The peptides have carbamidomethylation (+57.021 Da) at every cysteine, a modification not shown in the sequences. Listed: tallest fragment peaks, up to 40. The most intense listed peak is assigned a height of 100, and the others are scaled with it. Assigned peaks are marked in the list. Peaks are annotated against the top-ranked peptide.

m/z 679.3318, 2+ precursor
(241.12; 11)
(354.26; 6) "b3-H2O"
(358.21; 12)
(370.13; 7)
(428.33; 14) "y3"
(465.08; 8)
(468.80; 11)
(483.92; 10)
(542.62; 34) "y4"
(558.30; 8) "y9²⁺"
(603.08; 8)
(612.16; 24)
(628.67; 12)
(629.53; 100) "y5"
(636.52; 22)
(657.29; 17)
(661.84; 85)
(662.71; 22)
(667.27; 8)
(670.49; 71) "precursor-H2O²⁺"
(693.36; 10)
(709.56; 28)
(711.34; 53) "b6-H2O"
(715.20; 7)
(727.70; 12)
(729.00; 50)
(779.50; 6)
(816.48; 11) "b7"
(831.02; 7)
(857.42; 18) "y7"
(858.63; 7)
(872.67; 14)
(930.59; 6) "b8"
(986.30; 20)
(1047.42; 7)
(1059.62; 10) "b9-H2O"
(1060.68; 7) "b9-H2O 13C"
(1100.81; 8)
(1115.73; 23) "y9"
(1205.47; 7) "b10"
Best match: ELEEEVSNFQK(+6.02)
Est. probability: 0.99
Modifications: a heavy SILAC label on K11
Theoretical neutral mass: 1356.6505 Da
Precursor error: -1.0 ppm
Bonds covered: 6 of 10
Taxon: Mus musculus
Measured neutral mass: 1356.649 Da
Order taken from the database: E1-L2, E5-V6, F9-Q10

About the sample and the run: The biological material was derived from Mus musculus. Recorded for this sample: strain: TtT/GF; material: cultured cells; silac mix: vehicle (light) and TGFβ (heavy); fraction: fraction 2. Proteins were cut into peptides with trypsin. Spectra from LTQ Orbitrap. Fragment tolerance: 0.5 m/z.